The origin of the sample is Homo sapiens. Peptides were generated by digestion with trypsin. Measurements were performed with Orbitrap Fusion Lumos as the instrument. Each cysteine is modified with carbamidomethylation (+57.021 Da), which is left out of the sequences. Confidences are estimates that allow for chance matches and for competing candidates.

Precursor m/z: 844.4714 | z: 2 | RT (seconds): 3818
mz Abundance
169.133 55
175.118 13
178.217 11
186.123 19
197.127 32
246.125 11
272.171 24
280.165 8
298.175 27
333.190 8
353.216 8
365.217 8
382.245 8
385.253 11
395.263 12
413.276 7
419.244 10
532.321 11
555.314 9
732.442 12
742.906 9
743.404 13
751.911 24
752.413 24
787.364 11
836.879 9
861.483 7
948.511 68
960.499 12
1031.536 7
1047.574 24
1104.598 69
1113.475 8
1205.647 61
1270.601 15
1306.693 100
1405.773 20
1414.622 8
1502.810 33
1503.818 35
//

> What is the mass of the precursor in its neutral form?
The neutral mass is 1686.928 Da, from (m/z − 1.00728) × 2.

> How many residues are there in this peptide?
Residues: 16.

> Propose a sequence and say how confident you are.
GKPVTTGVSETVFLPR, confident, 99%

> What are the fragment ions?
PV-CO internal 169.13
y1 175.12
b2 186.12
PV internal 197.13
y2 272.17
PVT-H2O internal 280.17
PVT internal 298.18
b4-NH3 365.22
b4 382.25
y3 385.25
y4 532.32
PVTTGV internal 555.31
y6 732.44
y14-H2O^2+ 742.91
y14-NH3^2+ 743.40
y14^2+ 751.91
y14^2+ 13C 752.41
y7 861.48
y8 948.51
y9 1047.57
y10 1104.60
y11 1205.65
y12 1306.69
y13 1405.77
y14 1502.81
y14 13C 1503.82

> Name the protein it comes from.
HLA class II histocompatibility antigen, DR alpha chain (HLA-DRA, P01903), residues 150 to 165.

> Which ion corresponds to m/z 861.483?
The ion y7 accounts for m/z 861.483: the last 7 residues (ETVFLPR), charge 1+.

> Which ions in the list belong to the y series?
y1, y2, y3, y4, y6, y7, y8, y9, y10, y11, y12, y13 and y14.